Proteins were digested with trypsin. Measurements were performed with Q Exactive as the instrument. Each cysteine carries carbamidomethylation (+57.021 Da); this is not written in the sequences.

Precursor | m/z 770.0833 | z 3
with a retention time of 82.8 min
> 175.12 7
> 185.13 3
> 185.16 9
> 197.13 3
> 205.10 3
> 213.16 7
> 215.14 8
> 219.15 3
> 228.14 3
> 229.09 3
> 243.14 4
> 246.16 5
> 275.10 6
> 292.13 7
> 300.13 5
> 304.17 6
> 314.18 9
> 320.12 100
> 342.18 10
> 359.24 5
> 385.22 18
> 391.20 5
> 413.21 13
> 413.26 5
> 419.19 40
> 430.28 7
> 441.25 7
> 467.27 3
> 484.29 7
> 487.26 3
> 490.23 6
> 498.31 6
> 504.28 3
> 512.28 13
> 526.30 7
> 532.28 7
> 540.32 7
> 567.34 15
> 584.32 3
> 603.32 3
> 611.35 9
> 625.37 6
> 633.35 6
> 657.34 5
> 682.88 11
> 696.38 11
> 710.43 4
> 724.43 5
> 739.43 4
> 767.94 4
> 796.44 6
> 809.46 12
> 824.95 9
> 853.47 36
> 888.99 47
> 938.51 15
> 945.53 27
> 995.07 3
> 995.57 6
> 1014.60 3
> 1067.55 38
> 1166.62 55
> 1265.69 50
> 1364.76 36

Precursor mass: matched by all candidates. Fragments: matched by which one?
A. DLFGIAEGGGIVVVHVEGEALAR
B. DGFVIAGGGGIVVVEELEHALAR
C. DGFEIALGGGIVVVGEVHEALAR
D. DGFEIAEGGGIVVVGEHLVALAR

B: DGFVIAGGGGIVVVEELEHALAR.

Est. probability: 99%
Peak annotations:
175.12,y1
246.16,y2
359.24,y3
430.28,y4
567.34,y5
696.38,y6
809.46,y7
938.51,y8
1067.55,y9
1166.62,y10
1265.69,y11
633.35,y11++
1364.76,y12
682.88,y12++
767.94,y14++
796.44,y15++
824.95,y16++
853.47,y17++
888.99,y18++
945.53,y19++
995.07,y20++
320.12,b3
419.19,b4
532.28,b5
603.32,b6
292.13,a3
391.20,a4
504.28,a5
185.13,int(IA)
185.16,int(VI-CO)
205.10,int(GF)
213.16,int(VI)
215.14,int(EL-CO)
228.14,int(GGI)
229.09,int(GGGG)
243.14,int(EL)
304.17,int(GFV)
995.57,y20++ 13C